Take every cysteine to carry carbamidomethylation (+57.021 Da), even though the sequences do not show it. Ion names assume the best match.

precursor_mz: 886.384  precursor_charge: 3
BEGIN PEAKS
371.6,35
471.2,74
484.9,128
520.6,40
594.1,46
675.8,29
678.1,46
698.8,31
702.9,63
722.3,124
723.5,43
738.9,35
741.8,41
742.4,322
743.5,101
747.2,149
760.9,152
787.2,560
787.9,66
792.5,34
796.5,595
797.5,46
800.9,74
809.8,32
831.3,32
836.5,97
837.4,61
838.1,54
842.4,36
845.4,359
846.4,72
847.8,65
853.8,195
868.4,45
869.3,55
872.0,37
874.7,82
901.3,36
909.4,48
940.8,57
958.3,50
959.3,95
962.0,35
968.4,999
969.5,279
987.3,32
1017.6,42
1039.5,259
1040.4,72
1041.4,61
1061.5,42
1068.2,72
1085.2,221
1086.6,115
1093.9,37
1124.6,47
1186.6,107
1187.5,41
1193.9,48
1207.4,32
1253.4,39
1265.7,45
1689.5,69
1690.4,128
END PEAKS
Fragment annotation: 471.2 [y5] | 742.4 [y8] | 371.6 [y8^2] | 968.4 [y10] | 484.9 [y10^2] | 1039.5 [y11] | 1186.6 [y12] | 702.9 [y14^2] | 787.2 [y16^2] | 722.3 [b6] | 1253.4 [b11] | 809.8 [b14^2] | 1689.5 [b15] | 845.4 [b15^2] | 987.3 [b9-H3PO4] | 760.9 [b14-H3PO4^2] | 800.9 [b14-H2O^2] | 796.5 [b15-H3PO4^2] | 909.4 [b17-H3PO4^2] | 836.5 [y17^2 or b15-H2O^2] | 1085.2 [b20-H2O^2 or b9] | 853.8 [precursor-H3PO4^3] | 723.5 [b6 iso1] | 743.5 [y8 iso1] | 969.5 [y10 iso1] | 1040.4 [y11 iso1] | 1187.5 [y12 iso1]
Sequence: SRS(ph)PVDS(ph)PVPASMFAPEPSSPGAAR, probability 80% or S(ph)RSPVDS(ph)PVPASMFAPEPSSPGAAR, probability 10%
The doubt is over which residue is modified.
Protein's organism: Mus musculus | Neutral mass: 2656.130 Da

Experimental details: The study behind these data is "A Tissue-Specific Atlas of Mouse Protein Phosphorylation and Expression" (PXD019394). Sample source (organism): Mus musculus. The sample: run type: fraction series; material: testis; extract: phosphopeptides, SCX-IMAC enrichment; fraction: 5. Proteolysis: trypsin. MS2 spectra: CID, acquired on LTQ Orbitrap. Fragment tolerance: 0.5 m/z.